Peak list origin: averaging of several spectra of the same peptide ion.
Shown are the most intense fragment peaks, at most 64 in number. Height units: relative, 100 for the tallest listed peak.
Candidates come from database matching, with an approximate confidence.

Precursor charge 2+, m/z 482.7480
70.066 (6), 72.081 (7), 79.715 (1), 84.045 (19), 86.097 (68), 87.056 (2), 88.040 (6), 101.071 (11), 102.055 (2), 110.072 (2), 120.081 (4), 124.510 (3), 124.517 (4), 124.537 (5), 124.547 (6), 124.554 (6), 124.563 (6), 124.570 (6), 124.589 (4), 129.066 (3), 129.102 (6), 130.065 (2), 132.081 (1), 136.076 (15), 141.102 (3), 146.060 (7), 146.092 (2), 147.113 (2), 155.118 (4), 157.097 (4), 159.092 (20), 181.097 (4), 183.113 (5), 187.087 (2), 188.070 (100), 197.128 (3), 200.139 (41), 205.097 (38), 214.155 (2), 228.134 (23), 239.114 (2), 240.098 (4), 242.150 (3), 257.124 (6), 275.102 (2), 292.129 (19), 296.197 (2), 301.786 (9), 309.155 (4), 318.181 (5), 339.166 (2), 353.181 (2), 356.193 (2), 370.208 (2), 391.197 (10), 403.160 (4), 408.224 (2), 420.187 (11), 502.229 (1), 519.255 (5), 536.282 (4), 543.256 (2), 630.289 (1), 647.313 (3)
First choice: NIYQQLW
Assignment confidence: 0.99
Modified residues: none; Formula: C46H65N11O12; Order taken from the database: N1-I2
Annotated peaks:
* 84.045 = imm. Q-NH3
* 86.097 = imm. L/I
* 87.056 = a1
* 101.071 = imm. Q
* 136.076 = imm. Y
* 159.092 = imm. W
* 187.087 = y1-H2O
* 200.139 = a2
* 205.097 = y1
* 214.155 = int QL-CO
* 228.134 = b2
* 242.150 = int QL
* 257.124 = int QQ
* 292.129 = int YQ
* 318.181 = y2
* 370.208 = int QQL
* 391.197 = b3
* 420.187 = int YQQ
* 502.229 = b4-NH3
* 519.255 = b4
* 630.289 = b5-NH3
* 647.313 = b5

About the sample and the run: Species of origin: Escherichia coli. Precursor fragmentation: HCD.